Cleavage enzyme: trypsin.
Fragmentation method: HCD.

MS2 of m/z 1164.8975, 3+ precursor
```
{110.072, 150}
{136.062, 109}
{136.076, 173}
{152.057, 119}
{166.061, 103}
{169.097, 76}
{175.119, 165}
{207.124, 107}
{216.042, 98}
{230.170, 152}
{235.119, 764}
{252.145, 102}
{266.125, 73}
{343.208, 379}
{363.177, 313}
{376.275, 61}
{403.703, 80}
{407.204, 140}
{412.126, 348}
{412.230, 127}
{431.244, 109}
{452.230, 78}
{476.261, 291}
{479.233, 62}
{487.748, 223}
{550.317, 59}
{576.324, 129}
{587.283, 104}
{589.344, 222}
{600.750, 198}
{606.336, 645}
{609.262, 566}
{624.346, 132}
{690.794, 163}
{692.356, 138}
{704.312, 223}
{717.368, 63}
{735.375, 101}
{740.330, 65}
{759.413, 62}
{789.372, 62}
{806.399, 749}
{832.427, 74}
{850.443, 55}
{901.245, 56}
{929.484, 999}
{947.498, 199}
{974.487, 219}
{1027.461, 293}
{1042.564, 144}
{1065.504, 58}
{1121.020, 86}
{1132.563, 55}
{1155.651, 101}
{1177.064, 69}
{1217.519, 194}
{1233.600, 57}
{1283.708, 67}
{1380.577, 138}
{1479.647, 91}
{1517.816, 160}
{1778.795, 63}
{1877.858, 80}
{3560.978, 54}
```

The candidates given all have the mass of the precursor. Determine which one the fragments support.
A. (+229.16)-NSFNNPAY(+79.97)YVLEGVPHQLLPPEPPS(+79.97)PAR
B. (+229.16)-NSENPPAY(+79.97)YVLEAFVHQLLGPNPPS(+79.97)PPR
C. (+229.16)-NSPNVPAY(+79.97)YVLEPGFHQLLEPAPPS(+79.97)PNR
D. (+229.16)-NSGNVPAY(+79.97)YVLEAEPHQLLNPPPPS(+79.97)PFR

A, sequence (+229.16)-NSFNNPAY(+79.97)YVLEGVPHQLLPPEPPS(+79.97)PAR.

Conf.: 99%
Labelled peaks:
m/z 110.072: imm H
m/z 136.076: imm Y
m/z 169.097: PA internal
m/z 175.119: y1
m/z 207.124: PH-CO internal
m/z 216.042: imm Y(ph)
m/z 230.170: cleaved tag
m/z 235.119: PH internal
m/z 266.125: HQ internal
m/z 343.208: y3
m/z 363.177: PHQ internal
m/z 412.126: PAY(+79.97) internal
m/z 412.230: y4-H3PO4
m/z 431.244: b2
m/z 476.261: PHQL internal
m/z 550.317: a3
m/z 589.344: PHQLL internal
m/z 606.336: y6-H3PO4
m/z 692.356: b4
m/z 704.312: y6
m/z 735.375: y7-H3PO4
m/z 759.413: y14-H3PO4^2
m/z 789.372: b5-NH3
m/z 806.399: b5
m/z 832.427: y8-H3PO4
m/z 929.484: y9-H3PO4
m/z 974.487: b7
m/z 1027.461: y9
m/z 1042.564: y10-H3PO4
m/z 1155.651: y11-H3PO4
m/z 1177.064: b18^2
m/z 1217.519: b8
m/z 1233.600: b19^2
m/z 1283.708: y12-H3PO4
m/z 1380.577: b9
m/z 1479.647: b10
m/z 1517.816: y14-H3PO4
m/z 1778.795: b13
m/z 1877.858: b14